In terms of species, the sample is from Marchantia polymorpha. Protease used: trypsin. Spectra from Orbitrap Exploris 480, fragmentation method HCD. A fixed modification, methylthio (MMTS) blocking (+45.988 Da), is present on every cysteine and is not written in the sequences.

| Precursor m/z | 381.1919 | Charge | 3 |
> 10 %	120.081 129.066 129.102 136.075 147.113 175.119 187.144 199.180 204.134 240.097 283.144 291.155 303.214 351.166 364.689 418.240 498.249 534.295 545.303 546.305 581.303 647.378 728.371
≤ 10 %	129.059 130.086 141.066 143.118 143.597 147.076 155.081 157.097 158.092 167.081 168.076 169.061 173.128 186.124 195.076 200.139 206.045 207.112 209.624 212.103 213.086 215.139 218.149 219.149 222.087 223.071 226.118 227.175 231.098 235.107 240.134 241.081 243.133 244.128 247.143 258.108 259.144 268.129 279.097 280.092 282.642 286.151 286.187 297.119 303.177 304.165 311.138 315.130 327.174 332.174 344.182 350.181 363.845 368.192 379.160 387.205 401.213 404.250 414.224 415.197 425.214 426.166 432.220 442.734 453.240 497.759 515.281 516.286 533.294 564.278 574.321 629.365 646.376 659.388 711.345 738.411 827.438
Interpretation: EQGVFYDKR
Certainty: 0.99
Modified residues: none | Chemical formula: C51H76N14O16 | Calculated monoisotopic mass: 1140.5564 Da | Precursor mass error: -2.2 ppm | Explained intensity: 64% | Bond coverage: 7 of 8 | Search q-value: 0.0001 | Species: Marchantia polymorpha
Ion assignments: 120.081 [F immonium]; 129.102 [internal-GV-CO]; 136.075 [Y immonium]; 143.597 [y2-NH3(2+)]; 157.097 [internal-GV]; 158.092 [y1-NH3]; 175.119 [y1]; 209.624 [y3(2+)]; 219.149 [internal-VF-CO]; 240.097 [b2-H2O]; 241.081 [b2-NH3]; 244.128 [internal-DK]; 247.143 [internal-VF]; 258.108 [b2]; 279.097 [internal-YD]; 282.642 [y4-NH3(2+)]; 283.144 [internal-FY-CO]; 286.187 [y2-NH3]; 291.155 [y4(2+)]; 297.119 [b3-H2O]; 303.214 [y2]; 304.165 [internal-GVF]; 311.138 [internal-FY]; 315.130 [b3]; 364.689 [y5(2+)]; 401.213 [y3-NH3]; 414.224 [y6(2+)]; 418.240 [y3]; 426.166 [internal-FYD]; 432.220 [internal-QGVF]; 442.734 [y7(2+)]; 497.759 [y8-H2O(2+)]; 498.249 [y8-NH3(2+)]; 564.278 [y4-NH3]; 581.303 [y4]; 711.345 [y5-NH3]; 728.371 [y5]; 827.438 [y6]